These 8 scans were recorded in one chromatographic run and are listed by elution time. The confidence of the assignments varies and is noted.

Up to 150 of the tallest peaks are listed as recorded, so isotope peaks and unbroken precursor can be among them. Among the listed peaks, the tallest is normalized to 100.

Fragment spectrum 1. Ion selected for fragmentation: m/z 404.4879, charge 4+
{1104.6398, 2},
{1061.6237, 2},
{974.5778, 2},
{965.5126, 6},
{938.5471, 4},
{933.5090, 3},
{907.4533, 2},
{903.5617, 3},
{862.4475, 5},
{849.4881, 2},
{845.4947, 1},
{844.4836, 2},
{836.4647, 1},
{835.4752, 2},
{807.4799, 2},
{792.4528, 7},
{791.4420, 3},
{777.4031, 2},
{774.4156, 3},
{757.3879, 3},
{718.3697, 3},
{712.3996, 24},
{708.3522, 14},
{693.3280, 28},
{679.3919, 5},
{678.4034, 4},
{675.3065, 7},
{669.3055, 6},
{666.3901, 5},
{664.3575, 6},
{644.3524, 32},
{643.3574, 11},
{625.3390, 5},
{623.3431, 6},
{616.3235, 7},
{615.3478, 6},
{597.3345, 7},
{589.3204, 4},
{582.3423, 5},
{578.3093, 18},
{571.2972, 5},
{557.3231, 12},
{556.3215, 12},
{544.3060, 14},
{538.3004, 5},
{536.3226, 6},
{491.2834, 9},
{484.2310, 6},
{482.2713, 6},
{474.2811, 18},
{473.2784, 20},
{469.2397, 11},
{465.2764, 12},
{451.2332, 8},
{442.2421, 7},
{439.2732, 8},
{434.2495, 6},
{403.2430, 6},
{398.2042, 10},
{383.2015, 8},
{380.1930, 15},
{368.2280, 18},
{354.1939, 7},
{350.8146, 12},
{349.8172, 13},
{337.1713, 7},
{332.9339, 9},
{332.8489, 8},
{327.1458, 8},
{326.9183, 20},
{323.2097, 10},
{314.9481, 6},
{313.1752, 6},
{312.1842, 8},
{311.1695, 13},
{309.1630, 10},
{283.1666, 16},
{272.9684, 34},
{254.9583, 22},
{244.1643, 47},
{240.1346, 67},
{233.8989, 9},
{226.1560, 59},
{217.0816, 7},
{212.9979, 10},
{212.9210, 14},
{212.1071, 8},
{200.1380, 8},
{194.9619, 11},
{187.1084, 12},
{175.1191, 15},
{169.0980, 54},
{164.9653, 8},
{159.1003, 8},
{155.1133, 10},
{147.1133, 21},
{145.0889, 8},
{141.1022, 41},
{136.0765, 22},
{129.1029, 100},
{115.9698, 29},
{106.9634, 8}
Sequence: no reliable match

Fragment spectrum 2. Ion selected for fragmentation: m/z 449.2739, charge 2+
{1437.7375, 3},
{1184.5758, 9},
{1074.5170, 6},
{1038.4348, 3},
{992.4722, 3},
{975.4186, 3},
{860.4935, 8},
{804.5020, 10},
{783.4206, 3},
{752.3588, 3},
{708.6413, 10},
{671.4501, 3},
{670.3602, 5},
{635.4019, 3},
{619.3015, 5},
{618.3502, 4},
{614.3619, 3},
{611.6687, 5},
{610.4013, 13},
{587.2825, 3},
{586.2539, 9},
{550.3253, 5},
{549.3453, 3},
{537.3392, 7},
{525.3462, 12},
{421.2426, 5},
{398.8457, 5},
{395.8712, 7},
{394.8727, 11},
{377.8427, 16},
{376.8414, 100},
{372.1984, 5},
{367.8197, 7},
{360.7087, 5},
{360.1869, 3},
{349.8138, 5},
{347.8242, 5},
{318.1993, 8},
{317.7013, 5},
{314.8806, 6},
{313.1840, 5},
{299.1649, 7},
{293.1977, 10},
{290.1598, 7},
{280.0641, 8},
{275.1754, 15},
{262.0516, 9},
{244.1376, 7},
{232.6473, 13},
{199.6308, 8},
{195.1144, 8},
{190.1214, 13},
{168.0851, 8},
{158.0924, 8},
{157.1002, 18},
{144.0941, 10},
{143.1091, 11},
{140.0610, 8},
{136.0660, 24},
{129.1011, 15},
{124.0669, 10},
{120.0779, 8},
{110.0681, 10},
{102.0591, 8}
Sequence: no reliable match

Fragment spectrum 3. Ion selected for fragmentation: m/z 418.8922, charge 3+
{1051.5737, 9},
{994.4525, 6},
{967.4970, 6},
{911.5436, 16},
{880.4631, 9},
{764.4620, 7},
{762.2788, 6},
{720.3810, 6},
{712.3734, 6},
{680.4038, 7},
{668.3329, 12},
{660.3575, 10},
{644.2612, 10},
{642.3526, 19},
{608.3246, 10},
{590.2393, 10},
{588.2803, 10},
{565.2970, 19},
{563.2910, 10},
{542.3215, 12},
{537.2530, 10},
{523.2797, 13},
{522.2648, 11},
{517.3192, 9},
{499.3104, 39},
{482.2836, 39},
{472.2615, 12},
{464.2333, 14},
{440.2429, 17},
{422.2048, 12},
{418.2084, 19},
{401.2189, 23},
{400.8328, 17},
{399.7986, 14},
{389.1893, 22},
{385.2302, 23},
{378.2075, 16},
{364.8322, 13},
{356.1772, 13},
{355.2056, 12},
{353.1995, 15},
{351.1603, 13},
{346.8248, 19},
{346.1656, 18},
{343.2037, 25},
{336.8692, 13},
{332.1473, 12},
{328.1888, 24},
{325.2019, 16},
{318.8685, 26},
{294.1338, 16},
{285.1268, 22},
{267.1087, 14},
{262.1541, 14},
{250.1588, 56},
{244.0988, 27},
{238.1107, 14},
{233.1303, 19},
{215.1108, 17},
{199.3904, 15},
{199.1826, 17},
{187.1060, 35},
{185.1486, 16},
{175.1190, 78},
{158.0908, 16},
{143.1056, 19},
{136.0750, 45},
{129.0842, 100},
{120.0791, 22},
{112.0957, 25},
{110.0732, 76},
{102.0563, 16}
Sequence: no reliable match

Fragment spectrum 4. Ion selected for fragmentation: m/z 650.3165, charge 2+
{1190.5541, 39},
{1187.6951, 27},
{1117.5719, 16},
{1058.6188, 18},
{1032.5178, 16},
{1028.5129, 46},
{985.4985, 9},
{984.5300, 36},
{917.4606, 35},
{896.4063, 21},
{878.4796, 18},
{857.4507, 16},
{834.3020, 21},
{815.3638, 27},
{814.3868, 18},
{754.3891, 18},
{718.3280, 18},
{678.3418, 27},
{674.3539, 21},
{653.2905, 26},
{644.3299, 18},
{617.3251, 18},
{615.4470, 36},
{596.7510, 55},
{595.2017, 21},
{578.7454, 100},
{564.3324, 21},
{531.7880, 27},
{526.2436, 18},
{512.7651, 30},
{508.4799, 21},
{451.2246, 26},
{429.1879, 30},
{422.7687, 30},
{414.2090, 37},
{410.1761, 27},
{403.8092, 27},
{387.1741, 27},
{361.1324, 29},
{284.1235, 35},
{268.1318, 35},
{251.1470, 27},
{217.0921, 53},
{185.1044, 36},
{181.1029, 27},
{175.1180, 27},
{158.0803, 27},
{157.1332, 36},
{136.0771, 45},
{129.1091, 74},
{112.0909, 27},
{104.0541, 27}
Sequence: unidentified

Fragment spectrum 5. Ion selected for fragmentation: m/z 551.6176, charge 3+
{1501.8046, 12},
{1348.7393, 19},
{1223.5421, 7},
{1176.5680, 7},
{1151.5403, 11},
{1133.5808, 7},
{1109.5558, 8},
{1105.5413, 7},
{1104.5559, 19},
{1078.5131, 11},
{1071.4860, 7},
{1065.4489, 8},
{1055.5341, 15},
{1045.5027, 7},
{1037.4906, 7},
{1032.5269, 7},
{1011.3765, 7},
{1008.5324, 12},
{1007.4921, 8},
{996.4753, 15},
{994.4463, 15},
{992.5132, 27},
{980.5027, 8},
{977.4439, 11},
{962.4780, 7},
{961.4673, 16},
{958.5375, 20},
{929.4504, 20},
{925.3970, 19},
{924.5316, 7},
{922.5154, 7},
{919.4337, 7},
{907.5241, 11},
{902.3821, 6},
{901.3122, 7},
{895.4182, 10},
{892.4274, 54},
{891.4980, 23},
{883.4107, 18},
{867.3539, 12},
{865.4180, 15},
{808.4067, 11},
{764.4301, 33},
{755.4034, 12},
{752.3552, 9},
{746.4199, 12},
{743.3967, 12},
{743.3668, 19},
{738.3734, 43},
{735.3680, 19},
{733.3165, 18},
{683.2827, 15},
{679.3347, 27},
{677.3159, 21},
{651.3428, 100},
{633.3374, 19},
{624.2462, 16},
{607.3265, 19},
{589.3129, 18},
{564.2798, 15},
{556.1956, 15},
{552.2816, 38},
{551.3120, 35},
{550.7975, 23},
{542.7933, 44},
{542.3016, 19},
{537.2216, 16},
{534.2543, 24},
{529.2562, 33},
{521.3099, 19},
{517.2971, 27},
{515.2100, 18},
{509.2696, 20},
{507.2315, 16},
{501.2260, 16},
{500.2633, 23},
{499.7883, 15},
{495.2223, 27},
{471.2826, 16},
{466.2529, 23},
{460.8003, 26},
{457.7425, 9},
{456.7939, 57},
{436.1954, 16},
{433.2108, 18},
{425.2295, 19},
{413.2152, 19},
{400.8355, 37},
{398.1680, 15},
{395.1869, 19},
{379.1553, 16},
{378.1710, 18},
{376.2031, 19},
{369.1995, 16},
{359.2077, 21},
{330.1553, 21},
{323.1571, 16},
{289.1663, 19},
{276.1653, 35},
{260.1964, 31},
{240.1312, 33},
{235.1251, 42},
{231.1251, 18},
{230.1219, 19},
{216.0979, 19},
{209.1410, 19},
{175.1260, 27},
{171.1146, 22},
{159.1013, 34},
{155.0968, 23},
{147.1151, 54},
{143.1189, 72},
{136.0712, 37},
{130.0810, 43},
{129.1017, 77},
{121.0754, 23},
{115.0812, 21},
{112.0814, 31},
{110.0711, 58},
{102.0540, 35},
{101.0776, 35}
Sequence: not identified

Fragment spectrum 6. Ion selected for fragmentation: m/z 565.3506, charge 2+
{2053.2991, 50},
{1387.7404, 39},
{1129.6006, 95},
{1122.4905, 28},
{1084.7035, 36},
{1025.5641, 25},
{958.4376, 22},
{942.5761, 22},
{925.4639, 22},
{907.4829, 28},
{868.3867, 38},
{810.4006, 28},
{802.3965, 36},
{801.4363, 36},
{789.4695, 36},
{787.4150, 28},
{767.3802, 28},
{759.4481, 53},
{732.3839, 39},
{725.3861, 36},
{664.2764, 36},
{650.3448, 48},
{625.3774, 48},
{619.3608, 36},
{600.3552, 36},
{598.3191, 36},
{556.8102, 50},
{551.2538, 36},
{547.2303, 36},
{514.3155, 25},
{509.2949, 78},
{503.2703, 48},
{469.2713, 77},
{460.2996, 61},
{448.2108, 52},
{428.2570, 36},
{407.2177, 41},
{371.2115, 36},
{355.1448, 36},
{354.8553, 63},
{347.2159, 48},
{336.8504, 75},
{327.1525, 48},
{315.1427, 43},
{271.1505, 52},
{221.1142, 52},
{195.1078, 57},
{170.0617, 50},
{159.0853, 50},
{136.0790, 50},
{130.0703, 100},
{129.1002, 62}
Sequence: unidentified

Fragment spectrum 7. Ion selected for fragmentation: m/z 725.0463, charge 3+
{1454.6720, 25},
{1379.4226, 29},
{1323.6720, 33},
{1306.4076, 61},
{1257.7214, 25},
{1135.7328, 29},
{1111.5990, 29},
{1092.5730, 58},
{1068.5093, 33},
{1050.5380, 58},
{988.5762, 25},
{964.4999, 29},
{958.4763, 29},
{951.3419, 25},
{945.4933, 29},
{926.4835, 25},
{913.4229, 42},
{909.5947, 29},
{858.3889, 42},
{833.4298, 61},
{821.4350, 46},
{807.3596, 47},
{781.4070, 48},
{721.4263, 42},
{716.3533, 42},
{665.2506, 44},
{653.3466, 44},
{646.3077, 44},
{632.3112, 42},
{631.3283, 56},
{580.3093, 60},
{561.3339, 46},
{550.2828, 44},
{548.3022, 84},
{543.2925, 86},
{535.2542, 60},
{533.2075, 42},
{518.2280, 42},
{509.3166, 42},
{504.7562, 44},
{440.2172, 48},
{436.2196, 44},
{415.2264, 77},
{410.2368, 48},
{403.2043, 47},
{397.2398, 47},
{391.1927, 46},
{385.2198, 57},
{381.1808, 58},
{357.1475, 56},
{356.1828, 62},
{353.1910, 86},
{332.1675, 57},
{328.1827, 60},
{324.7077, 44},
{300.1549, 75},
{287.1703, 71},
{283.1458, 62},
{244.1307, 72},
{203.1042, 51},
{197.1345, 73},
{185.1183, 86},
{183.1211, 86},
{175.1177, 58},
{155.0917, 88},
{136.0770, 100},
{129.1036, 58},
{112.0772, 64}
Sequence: none found

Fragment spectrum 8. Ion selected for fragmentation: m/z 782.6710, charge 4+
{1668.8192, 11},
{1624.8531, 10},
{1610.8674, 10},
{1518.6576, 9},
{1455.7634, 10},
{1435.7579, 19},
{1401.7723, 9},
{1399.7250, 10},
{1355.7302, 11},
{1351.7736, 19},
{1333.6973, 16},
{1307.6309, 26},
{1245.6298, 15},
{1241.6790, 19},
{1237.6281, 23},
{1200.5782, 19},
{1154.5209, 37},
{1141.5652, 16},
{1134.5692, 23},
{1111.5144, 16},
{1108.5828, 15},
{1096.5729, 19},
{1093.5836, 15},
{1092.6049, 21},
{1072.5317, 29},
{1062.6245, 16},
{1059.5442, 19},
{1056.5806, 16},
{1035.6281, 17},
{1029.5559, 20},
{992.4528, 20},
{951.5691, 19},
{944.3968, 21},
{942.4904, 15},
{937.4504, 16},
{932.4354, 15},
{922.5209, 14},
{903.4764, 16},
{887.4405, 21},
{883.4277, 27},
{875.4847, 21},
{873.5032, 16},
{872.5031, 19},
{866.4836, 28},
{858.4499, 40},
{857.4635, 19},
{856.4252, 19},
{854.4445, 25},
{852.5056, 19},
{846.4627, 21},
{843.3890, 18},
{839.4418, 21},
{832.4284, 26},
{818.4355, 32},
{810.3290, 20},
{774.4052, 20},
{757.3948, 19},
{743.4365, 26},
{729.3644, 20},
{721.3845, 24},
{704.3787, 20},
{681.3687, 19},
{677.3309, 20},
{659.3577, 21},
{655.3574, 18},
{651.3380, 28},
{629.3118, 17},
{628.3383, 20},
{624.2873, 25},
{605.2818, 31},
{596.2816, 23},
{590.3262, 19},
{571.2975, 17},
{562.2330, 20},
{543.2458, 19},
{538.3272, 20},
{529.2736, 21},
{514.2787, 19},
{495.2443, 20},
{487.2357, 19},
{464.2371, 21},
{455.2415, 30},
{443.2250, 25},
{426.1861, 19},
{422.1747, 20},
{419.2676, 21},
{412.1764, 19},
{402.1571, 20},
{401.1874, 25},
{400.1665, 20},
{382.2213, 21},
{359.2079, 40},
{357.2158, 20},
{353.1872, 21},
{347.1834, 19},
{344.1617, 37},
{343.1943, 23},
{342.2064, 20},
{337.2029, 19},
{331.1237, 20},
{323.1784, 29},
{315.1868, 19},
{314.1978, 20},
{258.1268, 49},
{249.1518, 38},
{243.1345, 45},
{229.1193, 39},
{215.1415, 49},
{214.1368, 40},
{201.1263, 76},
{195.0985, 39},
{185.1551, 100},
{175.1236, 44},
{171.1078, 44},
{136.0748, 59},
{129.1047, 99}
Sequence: LVELLDDSGAISEKGINKLTSAVGEAADLAK [unlikely, 30%]
Peak identities: 201.1263 (y(2)-NH3), 342.2064 (b(3)), 464.2371 (y(10)-NH3++), 571.2975 (y(6)-NH3), 628.3383 (b(18)+++), 774.4052 (y(8)), 856.4252 (y(9)-NH3), 942.4904 (b(9)), 1092.6049 (b(21)++), 1093.5836 (y(22)++), 1108.5828 (b(11)-H2O), 1355.7302 (y(14)-H2O), 1455.7634 (b(29)++)

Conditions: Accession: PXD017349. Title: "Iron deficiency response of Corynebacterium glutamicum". The sample material stems from Corynebacterium glutamicum ATCC 13032. Conditions of this sample: strain: ATCC 13032; genotype: wild type; material: cells; medium: glucose minimal medium; time: late exponential phase; treatment: regular iron; dose: 36 µM iron. The protein sample was treated with trypsin for digestion. Acquisition instrument: TripleTOF 6600.